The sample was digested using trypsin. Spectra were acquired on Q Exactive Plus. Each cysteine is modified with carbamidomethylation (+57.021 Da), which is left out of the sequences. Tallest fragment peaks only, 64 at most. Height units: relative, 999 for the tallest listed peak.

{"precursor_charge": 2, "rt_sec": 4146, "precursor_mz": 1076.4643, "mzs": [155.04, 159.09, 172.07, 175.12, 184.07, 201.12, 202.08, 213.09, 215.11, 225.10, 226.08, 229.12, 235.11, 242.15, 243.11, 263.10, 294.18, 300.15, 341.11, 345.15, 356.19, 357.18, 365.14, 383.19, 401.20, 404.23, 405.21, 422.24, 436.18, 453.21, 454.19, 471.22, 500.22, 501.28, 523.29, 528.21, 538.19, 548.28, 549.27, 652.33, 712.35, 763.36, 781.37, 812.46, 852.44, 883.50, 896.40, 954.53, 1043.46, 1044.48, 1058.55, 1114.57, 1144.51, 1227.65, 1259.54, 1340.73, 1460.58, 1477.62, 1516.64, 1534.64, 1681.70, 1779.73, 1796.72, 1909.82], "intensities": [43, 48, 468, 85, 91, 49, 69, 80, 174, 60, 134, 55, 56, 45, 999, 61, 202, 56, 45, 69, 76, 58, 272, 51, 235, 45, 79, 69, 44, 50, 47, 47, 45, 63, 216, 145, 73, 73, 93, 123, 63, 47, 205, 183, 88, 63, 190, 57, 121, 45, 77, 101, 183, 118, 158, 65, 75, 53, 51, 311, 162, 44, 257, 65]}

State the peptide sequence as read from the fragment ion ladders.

Precursor m/z = 1076.4643, charge = 2+, neutral mass = 2150.914 Da.

y series, read from the C-terminus, beginning at water plus a proton (19.018):
y2 294.18: +275.16 = possibly F + K (order not shown)
y3 422.24: +128.06 = Q
y4 523.29: +101.05 = T
y5 652.33: +129.04 = E
y6 781.37: +129.04 = E
y7 896.40: +115.03 = D
y8 1043.46: +147.06 = F
y9 1144.51: +101.05 = T
y10 1259.54: +115.03 = D
y 1477.62: +218.08 = possibly A + M(+15.99), or M + S (order not shown)
y 1534.64: +57.02 = G
y 1681.70: +147.06 = F
y 1796.72: +115.02 = D
y 1909.82: +113.10 = L/I
Subtracting the last y ion from MH+: 242.10 = possibly N + Q (order not shown)

b series, read from the N-terminus, beginning at a proton (1.007):
b2 172.07: +171.06 = possibly G + N (order not shown)
b3 243.11: +71.04 = A
b4 356.19: +113.08 = L/I
b5 471.22: +115.03 = D

Combined: {171.06}ALDFG{218.08}DTFDEETQ{275.16}. These steps give only the mass of each gap. Read L as L or I.

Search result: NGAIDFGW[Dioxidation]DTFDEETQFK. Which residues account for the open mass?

The gap of 171.06 is NG, calculated 171.064.
The gap of 218.08 is W[Dioxidation], calculated 218.069.
The gap of 275.16 is FK, calculated 275.163.
Calculated mass 2150.907 Da; observed 2150.914 Da.

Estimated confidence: 90%
Assignments: 155.04 (b2-NH3) | 159.09 (imm(W)) | 172.07 (b2) | 201.12 (internal ID-CO) | 215.11 (a3) | 225.10 (b3-H2O) | 226.08 (b3-NH3) | 229.12 (internal ID) | 235.11 (internal DF-CO) | 242.15 (internal GAI) | 243.11 (b3) | 263.10 (internal DF) | 294.18 (y2) | 300.15 (internal AID) | 356.19 (b4) | 357.18 (internal GAID) | 404.23 (y3-H2O) | 405.21 (y3-NH3) | 422.24 (y3) | 453.21 (b5-H2O) | 454.19 (b5-NH3) | 471.22 (b5) | 523.29 (y4) | 538.19 (internal DFGW[Dioxidation]) | 652.33 (y5) | 763.36 (y6-H2O) | 781.37 (y6) | 896.40 (y7) | 1043.46 (y8) | 1144.51 (y9) | 1259.54 (y10) | 1460.58 (y11-NH3) | 1477.62 (y11) | 1534.64 (y12) | 1681.70 (y13) | 1796.72 (y14) | 1909.82 (y15)